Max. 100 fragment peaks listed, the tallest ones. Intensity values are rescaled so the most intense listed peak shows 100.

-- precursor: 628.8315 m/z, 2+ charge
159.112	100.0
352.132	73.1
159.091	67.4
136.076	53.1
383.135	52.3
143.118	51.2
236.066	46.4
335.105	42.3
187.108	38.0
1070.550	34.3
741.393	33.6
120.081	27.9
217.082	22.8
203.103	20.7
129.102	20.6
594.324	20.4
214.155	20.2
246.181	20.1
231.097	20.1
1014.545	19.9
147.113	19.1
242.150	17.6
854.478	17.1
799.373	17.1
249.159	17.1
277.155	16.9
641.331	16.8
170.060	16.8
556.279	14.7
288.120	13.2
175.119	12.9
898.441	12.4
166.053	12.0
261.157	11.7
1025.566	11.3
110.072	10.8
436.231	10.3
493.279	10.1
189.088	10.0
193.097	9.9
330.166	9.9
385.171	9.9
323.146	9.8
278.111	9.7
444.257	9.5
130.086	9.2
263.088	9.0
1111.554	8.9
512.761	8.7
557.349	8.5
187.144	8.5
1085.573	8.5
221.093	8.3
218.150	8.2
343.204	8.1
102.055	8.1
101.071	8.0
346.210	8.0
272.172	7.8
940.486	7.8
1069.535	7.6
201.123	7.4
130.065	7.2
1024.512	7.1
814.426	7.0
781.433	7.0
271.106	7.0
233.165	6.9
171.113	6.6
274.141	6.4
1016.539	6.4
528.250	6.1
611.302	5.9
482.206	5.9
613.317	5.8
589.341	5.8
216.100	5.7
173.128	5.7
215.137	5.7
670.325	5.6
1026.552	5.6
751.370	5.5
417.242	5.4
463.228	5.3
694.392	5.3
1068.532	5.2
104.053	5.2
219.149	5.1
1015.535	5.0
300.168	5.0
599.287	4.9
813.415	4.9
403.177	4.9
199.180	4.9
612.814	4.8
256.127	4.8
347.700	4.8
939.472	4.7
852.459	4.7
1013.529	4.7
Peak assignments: 101.071 -> immonium Q | 102.055 -> immonium E | 120.081 -> immonium F | 129.102 -> y1-H2O | 130.086 -> y1-NH3 | 147.113 -> y1 | 159.112 -> a2 | 187.108 -> b2 | 201.123 -> y2-NH3 | 218.150 -> y2 | 256.127 -> b3-H2O | 274.141 -> b3 | 330.166 -> internal SEL | 346.210 -> y3 | 385.171 -> b4-H2O | 493.279 -> y4 | 594.324 -> y5 | 741.393 -> y6 | 854.478 -> y7 | 1070.550 -> y9
Best hit: SVSELFTFQAK (confidence 99%)
Mods: none | Chemical formula: C58H89N13O18 | Monoisotopic mass: 1255.6449 Da | Mass error: +2.9 ppm | Intensity explained: 27% | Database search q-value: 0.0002

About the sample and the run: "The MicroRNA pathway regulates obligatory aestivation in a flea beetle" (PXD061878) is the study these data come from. Origin (species): Psylliodes chrysocephalus. Conditions of this sample: material: whole body, adult females (pool of 4). Digestion: trypsin. Acquisition: HCD on Q Exactive.